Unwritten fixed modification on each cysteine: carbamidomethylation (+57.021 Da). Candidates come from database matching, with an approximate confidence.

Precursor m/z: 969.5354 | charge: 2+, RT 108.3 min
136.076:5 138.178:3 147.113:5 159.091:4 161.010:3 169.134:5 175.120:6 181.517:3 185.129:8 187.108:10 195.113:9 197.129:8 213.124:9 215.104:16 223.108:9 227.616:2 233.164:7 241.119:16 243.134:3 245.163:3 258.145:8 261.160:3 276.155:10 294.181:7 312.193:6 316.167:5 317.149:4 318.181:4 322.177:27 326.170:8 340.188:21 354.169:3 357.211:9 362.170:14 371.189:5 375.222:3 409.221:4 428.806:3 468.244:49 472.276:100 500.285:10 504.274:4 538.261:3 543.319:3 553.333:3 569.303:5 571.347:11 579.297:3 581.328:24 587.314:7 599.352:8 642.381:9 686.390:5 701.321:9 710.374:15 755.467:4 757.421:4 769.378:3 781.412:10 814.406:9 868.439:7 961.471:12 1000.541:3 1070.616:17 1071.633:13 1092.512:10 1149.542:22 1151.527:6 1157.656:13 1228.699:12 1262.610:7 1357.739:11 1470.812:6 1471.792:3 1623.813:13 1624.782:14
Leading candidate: [Formyl]-LDPITGRSRGFGFVLFK [long shot]; or LDPIT[Formyl]GRSRGFGFVLFK [long shot]
Measured neutral mass: 1937.056 Da
Peak assignments (first sequence): 147.113 -> y1, 294.181 -> y2, 326.170 -> a3, 354.169 -> b3, 504.274 -> b9-NH3(2+), 781.412 -> b7, 868.439 -> b8, 1070.616 -> y9, 1157.656 -> y10, 1471.792 -> y13

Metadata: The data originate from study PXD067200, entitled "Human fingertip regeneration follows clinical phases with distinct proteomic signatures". Organism: Homo sapiens. Sample details: material: wound fluid; clinical group: fingertip amputation wound; treatment: silicone finger cap. Peptides were produced with trypsin as the protease. The data come from Q Exactive HF.